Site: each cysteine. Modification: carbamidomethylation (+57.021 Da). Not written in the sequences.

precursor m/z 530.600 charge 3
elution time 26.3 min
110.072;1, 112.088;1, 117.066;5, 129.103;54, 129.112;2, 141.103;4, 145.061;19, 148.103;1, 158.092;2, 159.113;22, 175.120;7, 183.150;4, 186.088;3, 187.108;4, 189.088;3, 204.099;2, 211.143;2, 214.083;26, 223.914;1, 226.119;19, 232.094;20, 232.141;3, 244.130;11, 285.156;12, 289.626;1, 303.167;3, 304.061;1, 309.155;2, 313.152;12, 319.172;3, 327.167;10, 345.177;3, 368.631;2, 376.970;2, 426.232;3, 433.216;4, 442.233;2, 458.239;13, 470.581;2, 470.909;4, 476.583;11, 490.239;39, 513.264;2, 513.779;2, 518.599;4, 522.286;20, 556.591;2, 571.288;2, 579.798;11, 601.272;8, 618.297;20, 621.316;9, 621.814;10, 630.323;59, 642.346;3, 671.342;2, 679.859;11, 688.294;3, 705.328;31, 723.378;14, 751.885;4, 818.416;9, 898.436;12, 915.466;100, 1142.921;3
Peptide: SGSVTDKPLSQGNSGR (99%)
Molecular formula: C63H108N22O26
Monoisotopic mass: 1588.7805 Da
Bonds covered: 15 of 15
Protein: SPARC-related modular calcium-binding protein 1 (SMOC1, Q9H4F8)
Protein positions: 159-174
Order taken from the database: none
Peak labels: imm. R-NH3 (112.088), a2 (117.066), b2 (145.061), y1-NH3 (158.092), internal-SV-CO (159.113), y1 (175.120), internal-PL-CO (183.150), internal-QG (186.088), internal-SV (187.108), a3 (204.099), internal-PL (211.143), b3-H2O (214.083), b3 (232.094), y2 (232.141), internal-DK (244.130), b4-H2O (313.152), y3 (319.172), internal-TDK-H2O (327.167), internal-TDK (345.177), y4 (433.216), internal-TDKP (442.233), y9^2 (458.239), y5 (490.239), y10^2 (522.286), y11-NH3^2 (571.288), y11^2 (579.798), y6-NH3 (601.272), y6 (618.297), y12-H2O^2 (621.316), y12-NH3^2 (621.814), y12^2 (630.323), y13-NH3^2 (671.342), y13^2 (679.859), y7 (705.328), y14^2 (723.378), y15^2 (751.885), y8 (818.416), y9-NH3 (898.436), y9 (915.466)

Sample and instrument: The sample derives from Homo sapiens. Which fragmentation method? HCD.